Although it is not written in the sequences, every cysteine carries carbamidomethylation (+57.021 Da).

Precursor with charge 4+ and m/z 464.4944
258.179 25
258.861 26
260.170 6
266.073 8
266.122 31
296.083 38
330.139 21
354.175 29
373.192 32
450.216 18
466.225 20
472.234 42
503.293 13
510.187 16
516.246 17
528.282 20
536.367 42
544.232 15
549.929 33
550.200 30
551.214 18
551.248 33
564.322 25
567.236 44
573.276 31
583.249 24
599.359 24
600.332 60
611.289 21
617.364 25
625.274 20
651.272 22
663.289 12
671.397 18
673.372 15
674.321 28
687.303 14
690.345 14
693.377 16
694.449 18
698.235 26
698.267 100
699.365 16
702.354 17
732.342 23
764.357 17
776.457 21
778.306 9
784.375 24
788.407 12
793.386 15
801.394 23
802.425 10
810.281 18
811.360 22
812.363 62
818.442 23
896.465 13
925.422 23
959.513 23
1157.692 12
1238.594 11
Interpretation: MQHWDILLSNQVDKK - probable
Theoretical neutral mass: 1853.9458 Da; Mass error: +1.4 ppm; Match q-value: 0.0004; Protein: ABC transporter related (Fjoh_2622, A5FGL8); Measured neutral mass: 1853.948 Da; Order taken from the database: M1-W4, S9-N10, Q11-K15
Identified fragments:
m/z 258.179: y2-NH3
m/z 330.139: internal-SNQ
m/z 528.282: internal-WDIL
m/z 567.236: internal-QHWD
m/z 583.249: b4
m/z 599.359: y5-H2O
m/z 600.332: y5-NH3
m/z 611.289: b10-NH3++
m/z 617.364: y5
m/z 698.267: b5
m/z 811.360: b6
m/z 818.442: y7
m/z 1157.692: y10
m/z 1238.594: b10

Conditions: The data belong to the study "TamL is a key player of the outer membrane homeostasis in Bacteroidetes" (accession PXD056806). Source species: Flavobacterium johnsoniae. The digestion used trypsin. Instrument for these spectra: timsTOF Pro.